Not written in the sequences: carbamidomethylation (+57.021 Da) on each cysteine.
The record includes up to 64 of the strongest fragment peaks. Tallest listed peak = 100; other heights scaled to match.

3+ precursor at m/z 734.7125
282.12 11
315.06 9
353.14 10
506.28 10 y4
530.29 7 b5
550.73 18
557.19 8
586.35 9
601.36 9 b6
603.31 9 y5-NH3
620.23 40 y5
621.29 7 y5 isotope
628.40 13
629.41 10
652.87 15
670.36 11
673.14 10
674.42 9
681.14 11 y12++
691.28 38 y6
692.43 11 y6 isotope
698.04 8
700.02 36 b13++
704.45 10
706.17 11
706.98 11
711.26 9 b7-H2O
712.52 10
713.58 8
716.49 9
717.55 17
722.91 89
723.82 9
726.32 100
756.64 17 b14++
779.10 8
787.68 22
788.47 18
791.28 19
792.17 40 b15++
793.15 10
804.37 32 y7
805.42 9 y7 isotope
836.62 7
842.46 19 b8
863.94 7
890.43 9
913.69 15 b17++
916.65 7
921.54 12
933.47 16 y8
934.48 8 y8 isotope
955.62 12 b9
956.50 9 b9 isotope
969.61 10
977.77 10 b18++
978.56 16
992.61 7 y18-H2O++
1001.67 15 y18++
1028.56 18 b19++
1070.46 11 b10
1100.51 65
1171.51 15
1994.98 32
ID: ISSLEAQLLDAQELANEETK 99%
Modifications: none
Monoisotopic mass: 2201.1063 Da
Precursor error: +4.2 ppm
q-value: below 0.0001
Taxon: Magallana gigas
Measured neutral mass: 2201.116 Da
Residues whose order the peaks leave open: I1-S2, S3-E5, Q7-L8, A11-Q12

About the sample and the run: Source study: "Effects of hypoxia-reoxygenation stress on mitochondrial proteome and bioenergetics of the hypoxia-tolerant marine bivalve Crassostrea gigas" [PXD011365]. Taxon: Magallana gigas. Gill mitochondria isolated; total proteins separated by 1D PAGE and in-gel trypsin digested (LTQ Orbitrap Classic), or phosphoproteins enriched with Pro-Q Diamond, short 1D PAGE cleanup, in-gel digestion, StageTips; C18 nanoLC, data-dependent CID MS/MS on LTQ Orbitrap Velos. Sample details: material: gill mitochondria; extract: phosphoprotein-enriched mitochondrial proteins. The proteins underwent trypsin digestion. Fragment m/z values are accurate only to about 0.5.